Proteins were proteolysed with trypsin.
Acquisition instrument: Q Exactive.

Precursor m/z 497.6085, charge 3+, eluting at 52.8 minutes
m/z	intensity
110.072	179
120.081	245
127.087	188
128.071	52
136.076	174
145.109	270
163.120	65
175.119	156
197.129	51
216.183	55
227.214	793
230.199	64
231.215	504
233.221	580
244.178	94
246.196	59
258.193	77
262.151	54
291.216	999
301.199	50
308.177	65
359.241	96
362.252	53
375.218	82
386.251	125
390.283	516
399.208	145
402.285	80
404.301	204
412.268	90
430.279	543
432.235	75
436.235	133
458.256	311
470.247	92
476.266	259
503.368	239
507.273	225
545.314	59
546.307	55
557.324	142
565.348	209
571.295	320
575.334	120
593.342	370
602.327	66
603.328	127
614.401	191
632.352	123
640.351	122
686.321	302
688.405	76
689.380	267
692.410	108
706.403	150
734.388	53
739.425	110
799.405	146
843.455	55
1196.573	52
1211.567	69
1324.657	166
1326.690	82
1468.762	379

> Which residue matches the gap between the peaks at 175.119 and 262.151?
They sit 87.032 apart, and that matches serine (S) (residue mass 87.032).

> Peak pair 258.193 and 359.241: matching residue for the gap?
The difference is 101.048, which corresponds to threonine (T), residue mass 101.048.

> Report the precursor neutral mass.
From (m/z − 1.00728) × 3 we get 1489.804 Da.

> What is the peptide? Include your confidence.
[+144.1021]-ITAYVIDTAHSR (confidence 0.99)

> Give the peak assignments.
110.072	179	immonium H
120.081	245	?
127.087	188	?
128.071	52	?
136.076	174	immonium Y
145.109	270	tag ion
163.120	65	?
175.119	156	y1
197.129	51	?
216.183	55	?
227.214	793	?
230.199	64	a1
231.215	504	?
233.221	580	?
244.178	94	?
246.196	59	?
258.193	77	b1
262.151	54	y2
291.216	999	?
301.199	50	?
308.177	65	?
359.241	96	b2
362.252	53	?
375.218	82	?
386.251	125	?
390.283	516	?
399.208	145	y3
402.285	80	a3
404.301	204	?
412.268	90	b3-H2O
430.279	543	b3
432.235	75	?
436.235	133	?
458.256	311	?
470.247	92	y4
476.266	259	?
503.368	239	?
507.273	225	?
545.314	59	?
546.307	55	?
557.324	142	?
565.348	209	a4
571.295	320	y5
575.334	120	b4-H2O
593.342	370	b4
602.327	66	?
603.328	127	?
614.401	191	?
632.352	123	?
640.351	122	?
686.321	302	y6
688.405	76	?
689.380	267	?
692.410	108	b5
706.403	150	?
734.388	53	?
739.425	110	?
799.405	146	y7
843.455	55	?
1196.573	52	?
1211.567	69	?
1324.657	166	?
1326.690	82	?
1468.762	379	?

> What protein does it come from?
Magnesium and cobalt efflux protein CorC (corC, A0A1D3F2Q2), residues 82 to 93.

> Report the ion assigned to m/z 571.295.
Peak at m/z 571.295, assigned y5: the last 5 residues (TAHSR), charge 1+.

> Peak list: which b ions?
b1, b2, b3, b4 and b5.

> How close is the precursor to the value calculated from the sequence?
The deviation from the calculated m/z of 497.6076 is +1.7 ppm.